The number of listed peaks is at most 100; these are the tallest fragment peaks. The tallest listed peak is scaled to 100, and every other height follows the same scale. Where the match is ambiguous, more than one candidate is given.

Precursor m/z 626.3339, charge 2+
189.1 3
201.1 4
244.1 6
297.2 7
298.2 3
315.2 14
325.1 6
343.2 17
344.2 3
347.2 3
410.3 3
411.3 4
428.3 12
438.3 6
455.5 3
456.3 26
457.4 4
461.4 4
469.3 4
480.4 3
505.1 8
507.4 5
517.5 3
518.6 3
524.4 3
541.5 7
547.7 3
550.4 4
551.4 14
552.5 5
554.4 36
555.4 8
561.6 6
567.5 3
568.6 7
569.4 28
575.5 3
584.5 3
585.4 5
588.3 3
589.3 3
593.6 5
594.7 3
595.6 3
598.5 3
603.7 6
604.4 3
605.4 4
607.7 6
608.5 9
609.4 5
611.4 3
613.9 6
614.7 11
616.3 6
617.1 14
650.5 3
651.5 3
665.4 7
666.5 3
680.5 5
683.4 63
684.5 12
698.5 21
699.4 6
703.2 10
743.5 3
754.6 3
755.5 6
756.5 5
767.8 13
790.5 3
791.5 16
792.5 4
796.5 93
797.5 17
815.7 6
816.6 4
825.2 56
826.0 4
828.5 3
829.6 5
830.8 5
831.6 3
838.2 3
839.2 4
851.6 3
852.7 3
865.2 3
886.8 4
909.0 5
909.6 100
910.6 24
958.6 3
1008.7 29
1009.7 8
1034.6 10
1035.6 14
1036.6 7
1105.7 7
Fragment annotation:
- 457.4: y3+
- 554.4: y4+
- 683.4: y5+
- 796.5: y6+
- 909.6: y7+
- 1008.7: y8+
- 505.1: y8++
- 244.1: b3+
- 343.2: b4+
- 456.3: b5+
- 569.4: b6+
- 698.5: b7+
- 958.6: b9+
- 1105.7: b10+
- 665.4: y5-H2O+
- 325.1: b4-H2O+
- 438.3: b5-H2O+
- 551.4: b6-H2O+
- 680.5: b7-H2O+
- 315.2: a4+
- 428.3: a5+
- 555.4: y4+ isotope
- 666.5: y5-H2O+ isotope
- 684.5: y5+ isotope
- 699.4: b7+ isotope
- 797.5: y6+ isotope
- 910.6: y7+ isotope
- 1009.7: y8+ isotope
Sequence: GN[Deamidated]AVLLEPYFK
ID confidence: almost certain
Modifications: deamidation on N2; Elemental formula: C60H90N12O17; Cleavages seen: 8 of 10; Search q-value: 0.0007; Organism: Clostridioides difficile; Observed mass: 1250.653 Da; Residues whose order the peaks leave open: G1-A3

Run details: The analysed material came from Clostridioides difficile 630. Experimental condition: strain: 630Δerm; material: cells; extract: cytosolic protein fraction; medium: brain heart infusion (BHI) complex medium; time: late exponential phase; internal standard: 15N-labelled cells grown on 15N-CDCM. Digested with trypsin. Fragmentation was carried out by CID, with LTQ Orbitrap Velos as the instrument. Expect fragment mass errors of up to 0.5 m/z.